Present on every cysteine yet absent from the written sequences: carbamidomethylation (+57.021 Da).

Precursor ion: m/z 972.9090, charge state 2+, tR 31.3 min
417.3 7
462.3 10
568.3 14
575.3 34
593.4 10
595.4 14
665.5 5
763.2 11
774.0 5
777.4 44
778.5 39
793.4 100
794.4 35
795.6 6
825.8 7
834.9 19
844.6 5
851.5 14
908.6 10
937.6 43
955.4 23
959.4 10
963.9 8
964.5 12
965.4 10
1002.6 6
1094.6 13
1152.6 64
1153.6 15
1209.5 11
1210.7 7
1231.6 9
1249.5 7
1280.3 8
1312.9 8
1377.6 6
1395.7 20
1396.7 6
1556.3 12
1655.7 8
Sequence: YLICN(deam)ADEGDPGAFMDR
Estimated confidence: very high
Close rivals: none in contention
Theoretical neutral mass: 1943.8030 Da
Intensity explained: 53%
Bond coverage: 10 of 16
Order not fixed by the main ion series: Y1-L2, I3-C4, E8-G9, G12-A13, F14-M15, D16-R17
Ion assignments: 568.3 is y4 | 793.4 is y7 | 908.6 is y8 | 1094.6 is y10 | 1209.5 is y11 | 1395.7 is y13 | 834.9 is y15²⁺ | 665.5 is b5 | 851.5 is b7 | 1152.6 is b10 | 1249.5 is b11 | 1655.7 is b15 | 1231.6 is b11-H2O | 963.9 is parent-H2O²⁺ | 794.4 is y7+i | 1153.6 is b10+i | 1210.7 is y11+i | 1396.7 is y13+i

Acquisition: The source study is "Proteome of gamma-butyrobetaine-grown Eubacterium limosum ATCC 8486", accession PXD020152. The specimen is from Eubacterium limosum. The sample: strain: ATCC 8486; genome: CP019962.1; material: cells; treatment: gamma-butyrobetaine as growth substrate; dose: 50 mM; medium: defined anaerobic low salt medium. Proteolysis was carried out with trypsin. Measurements were performed with Orbitrap Fusion as the instrument. Fragment masses are of low resolution, good to about 0.5 m/z.